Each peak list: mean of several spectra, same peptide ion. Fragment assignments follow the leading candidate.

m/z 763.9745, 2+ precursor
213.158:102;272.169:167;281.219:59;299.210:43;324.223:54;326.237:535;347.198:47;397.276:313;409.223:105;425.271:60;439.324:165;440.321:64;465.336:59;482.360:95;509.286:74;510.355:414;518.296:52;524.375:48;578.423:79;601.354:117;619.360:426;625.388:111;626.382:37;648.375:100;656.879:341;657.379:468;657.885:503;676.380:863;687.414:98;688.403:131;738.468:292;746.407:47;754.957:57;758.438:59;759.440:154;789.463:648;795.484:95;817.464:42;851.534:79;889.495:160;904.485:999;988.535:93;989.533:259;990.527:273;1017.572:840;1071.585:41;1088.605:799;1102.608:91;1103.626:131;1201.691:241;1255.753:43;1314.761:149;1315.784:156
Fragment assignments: 272.169 is y2, 409.223 is y3, 619.360 is y5, 676.380 is y6, 789.463 is y7, 904.485 is y8, 1017.572 is y9, 509.286 is y9 2+, 1088.605 is y10, 1201.691 is y11, 601.354 is y11 2+, 1314.761 is y12, 657.885 is y12 2+, 213.158 is b2, 326.237 is b3, 439.324 is b4, 510.355 is b5, 738.468 is b7, 851.534 is b8, 1255.753 is b12, 1071.585 is y10-NH3, 482.360 is a5, 754.957 is parent-H2O 2+, 397.276 is int(VLLA), 440.321 is b4 13C, 1315.784 is y12 13C
Rank 1: LVLLALDLGPLHPR - 99%
Theoretical neutral mass: 1525.9344 Da | Stretches of unproven order: L1-V2, P10-L11, P13-R14

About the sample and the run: Sampled organism(s): Zea mays. The method of fragmentation was CID.